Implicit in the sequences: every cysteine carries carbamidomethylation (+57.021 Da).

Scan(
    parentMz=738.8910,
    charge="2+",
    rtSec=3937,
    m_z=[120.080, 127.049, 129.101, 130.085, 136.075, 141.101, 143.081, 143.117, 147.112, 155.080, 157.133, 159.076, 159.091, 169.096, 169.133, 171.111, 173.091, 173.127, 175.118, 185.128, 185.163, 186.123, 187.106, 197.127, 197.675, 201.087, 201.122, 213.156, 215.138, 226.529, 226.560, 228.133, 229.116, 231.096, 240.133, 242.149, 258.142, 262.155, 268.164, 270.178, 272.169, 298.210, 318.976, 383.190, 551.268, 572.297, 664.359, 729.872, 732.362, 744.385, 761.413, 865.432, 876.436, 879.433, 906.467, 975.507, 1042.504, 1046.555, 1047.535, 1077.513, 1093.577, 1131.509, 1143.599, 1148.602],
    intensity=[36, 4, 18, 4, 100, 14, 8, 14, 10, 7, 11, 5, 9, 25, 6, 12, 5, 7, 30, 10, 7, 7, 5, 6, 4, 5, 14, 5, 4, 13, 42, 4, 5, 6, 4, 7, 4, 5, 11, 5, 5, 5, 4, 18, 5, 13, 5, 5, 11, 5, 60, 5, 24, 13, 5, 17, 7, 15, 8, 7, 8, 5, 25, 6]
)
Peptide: GIYPAVDPLTSTSR [moderate] or GLYPAVDPLTSTSR [very low]
Peak assignments (top candidate):
136.075,Y immonium
141.101,int PA-CO
143.117,a2
169.096,int PA
171.111,b2
175.118,y1
197.127,int LT-H2O
215.138,int LT
262.155,y2
268.164,int PAV
383.190,int PAVD
551.268,y5
572.297,y11^2
664.359,y6
729.872,p-H2O^2
744.385,y7-NH3
761.413,y7
876.436,y8
975.507,y9
1046.555,y10
1143.599,y11

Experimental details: Sample details: material: tomb wall material. The protease here was trypsin. For these measurements the instrument was Orbitrap Exploris 480.